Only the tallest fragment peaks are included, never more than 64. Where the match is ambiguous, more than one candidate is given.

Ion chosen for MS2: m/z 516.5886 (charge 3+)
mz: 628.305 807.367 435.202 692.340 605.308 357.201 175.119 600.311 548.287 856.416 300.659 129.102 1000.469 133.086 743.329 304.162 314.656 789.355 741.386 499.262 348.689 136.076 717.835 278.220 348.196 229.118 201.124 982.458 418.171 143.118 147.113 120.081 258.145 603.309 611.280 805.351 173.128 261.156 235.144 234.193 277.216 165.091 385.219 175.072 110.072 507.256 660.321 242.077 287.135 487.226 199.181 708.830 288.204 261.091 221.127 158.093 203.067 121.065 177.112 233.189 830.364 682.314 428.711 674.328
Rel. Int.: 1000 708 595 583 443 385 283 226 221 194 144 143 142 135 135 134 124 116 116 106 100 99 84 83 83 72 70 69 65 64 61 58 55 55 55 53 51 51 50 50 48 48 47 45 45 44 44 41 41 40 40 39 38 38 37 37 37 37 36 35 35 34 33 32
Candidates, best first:
  LDRNEIDSGLMER [very strong]
Formula: C62H106N20O24S
Mass error: +1.9 ppm
Intensity explained: 71%
Bonds covered: 12 of 12
Taxon: Drosophila melanogaster
Observed mass: 1546.744 Da
Order not shown by the fragments: none
What each peak is: 158.093 [y1-NH3], 175.072 [internal-DS-CO], 175.119 [y1], 201.124 [a2], 203.067 [internal-DS], 229.118 [b2], 258.145 [internal-SGL], 261.091 [internal-ME], 287.135 [y2-NH3], 304.162 [y2], 314.656 [b5(2+)], 385.219 [b3], 418.171 [y3-NH3], 428.711 [b7(2+)], 435.202 [y3], 499.262 [b4], 548.287 [y4], 600.311 [a5], 605.308 [y5], 611.280 [b5-NH3], 628.305 [b5], 660.321 [y11(2+)], 674.328 [y6-H2O], 692.340 [y6], 708.830 [y12-H2O(2+)], 717.835 [y12(2+)], 741.386 [b6], 789.355 [y7-H2O], 807.367 [y7], 856.416 [b7], 982.458 [b9-H2O], 1000.469 [b9]

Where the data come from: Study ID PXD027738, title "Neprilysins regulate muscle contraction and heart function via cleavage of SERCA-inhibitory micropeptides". The material is from Drosophila melanogaster. The study asks how the Drosophila endopeptidase Neprilysin 4 (Nep4) regulates SERCA-inhibitory Sarcolamban micropeptides, and through them muscle contraction and heart function. In this dataset, anti-GFP pull-downs from third instar larvae expressing GFP-tagged Nep4 in muscle were run to find interaction partners. Label-free quantification was planned against GFP-only control genotypes. Conditions of this sample: material: third instar larvae; genotype: mef2-Gal4 > UAS-Nep4A::roGFP (muscle overexpression of GFP-tagged Nep4); treatment: bait: Nep4A::roGFP; extract: anti-GFP pull-down, on-bead tryptic digest. The protease here was trypsin. The instrument used was Q Exactive.